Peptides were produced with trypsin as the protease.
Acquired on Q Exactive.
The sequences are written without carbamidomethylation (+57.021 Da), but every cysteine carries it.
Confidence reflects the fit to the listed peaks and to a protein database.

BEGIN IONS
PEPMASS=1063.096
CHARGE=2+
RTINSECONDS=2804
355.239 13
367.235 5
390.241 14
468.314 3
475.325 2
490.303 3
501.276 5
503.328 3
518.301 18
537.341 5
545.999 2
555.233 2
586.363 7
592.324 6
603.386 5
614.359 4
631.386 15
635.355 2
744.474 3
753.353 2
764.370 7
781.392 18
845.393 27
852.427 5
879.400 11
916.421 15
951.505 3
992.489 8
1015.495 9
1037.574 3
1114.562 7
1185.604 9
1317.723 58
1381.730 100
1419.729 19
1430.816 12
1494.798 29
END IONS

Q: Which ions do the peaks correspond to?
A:
  355.239 internal-LIQ
  367.235 internal-PVAV
  390.241 b3
  490.303 a4
  501.276 b4-NH3
  518.301 b4
  537.341 internal-PVAVVA
  555.233 internal-PM[+15.9949]YF
  603.386 a5
  614.359 b5-NH3
  631.386 b5
  744.474 b6
  781.392 y7-CH4SO
  845.393 y7
  852.427 y8-CH4SO
  916.421 y8
  951.505 y9-CH4SO
  1015.495 y9
  1114.562 y10
  1185.604 y11
  1317.723 y13-CH4SO
  1381.730 y13
  1430.816 y14-CH4SO
  1494.798 y14

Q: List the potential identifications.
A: YLIQILPVAVVAPM[+15.9949]YFSGK [0.99]

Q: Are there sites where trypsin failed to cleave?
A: Zero.

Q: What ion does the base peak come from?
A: m/z 1381.730 represents y13, namely the last 13 residues (PVAVVAPMYFSGK), charge 1+.